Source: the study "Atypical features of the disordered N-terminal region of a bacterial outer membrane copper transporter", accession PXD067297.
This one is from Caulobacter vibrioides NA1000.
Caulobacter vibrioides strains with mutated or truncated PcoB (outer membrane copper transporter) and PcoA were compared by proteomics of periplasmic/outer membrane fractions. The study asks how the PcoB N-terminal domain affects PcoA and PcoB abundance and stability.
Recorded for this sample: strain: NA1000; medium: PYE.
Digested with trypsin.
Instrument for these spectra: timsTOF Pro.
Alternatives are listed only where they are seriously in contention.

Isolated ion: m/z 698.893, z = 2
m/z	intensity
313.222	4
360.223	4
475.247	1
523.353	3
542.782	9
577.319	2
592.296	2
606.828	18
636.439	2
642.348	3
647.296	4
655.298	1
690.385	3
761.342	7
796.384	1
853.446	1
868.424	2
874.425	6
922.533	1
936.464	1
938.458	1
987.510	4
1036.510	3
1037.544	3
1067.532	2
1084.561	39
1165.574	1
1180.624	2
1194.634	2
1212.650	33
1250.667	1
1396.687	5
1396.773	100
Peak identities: 313.22 -> b3, 360.22 -> y4, 475.25 -> y5, 523.35 -> b5, 542.78 -> y11^2, 606.83 -> y12^2, 636.44 -> b6, 642.35 -> y13^2, 647.30 -> y7, 690.39 -> precursor-NH3^2, 761.34 -> y8, 874.43 -> y9, 922.53 -> b9, 987.51 -> y10, 1037.54 -> b10, 1067.53 -> y11-NH3, 1084.56 -> y11, 1194.63 -> y12-H2O, 1212.65 -> y12, 1250.67 -> b13, 1396.77 -> precursor
Best hit: LAKPILNGDDAAAK
Conf.: almost certain
PTMs: none | Intensity explained: 92% | Bonds covered: 10 of 13 | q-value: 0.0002 | Observed mass: 1395.771 Da | Order not fixed by the main ion series: G8-D9